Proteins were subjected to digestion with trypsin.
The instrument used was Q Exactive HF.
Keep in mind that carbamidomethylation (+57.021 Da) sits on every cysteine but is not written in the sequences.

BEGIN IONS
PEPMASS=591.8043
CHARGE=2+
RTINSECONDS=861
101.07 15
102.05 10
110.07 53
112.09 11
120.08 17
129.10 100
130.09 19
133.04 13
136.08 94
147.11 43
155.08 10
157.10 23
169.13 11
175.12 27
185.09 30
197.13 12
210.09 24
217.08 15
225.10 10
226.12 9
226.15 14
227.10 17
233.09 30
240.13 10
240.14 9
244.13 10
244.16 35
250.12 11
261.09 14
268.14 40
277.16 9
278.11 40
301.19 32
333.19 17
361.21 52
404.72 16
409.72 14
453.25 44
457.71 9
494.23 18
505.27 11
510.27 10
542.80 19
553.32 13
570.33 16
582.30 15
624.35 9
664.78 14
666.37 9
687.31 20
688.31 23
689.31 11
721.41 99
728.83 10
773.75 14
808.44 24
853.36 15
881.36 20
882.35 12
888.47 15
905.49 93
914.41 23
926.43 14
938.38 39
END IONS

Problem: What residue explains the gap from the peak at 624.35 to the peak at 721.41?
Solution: The residue mass of proline (P) is 97.05, which matches the gap of 97.06.

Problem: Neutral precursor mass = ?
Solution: Result 1181.594 Da; calc: (m/z − 1.00728) × 2.

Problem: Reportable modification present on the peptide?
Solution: None.

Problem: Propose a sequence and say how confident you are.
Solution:
* YNPSPAHLQR (prob. 99%)

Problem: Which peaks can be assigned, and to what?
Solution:
immonium Q	101.07
immonium H	110.07
immonium R-NH3	112.09
immonium Y	136.08
y1+	175.12
a2+	250.12
b2-NH3+	261.09
b2+	278.11
y6++	361.21
y7++	404.72
y8++	453.25
y9++	510.27
y4+	553.32
y5+	624.35
y6+	721.41
y7+	808.44
y8-NH3+	888.47
y8+	905.49

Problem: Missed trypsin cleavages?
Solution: No.

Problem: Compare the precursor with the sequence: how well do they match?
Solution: The theoretical value, m/z 591.8044, yields a relative error of -0.1 ppm.

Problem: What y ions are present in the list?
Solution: y1, y4, y5, y6, y7, y8 and y9.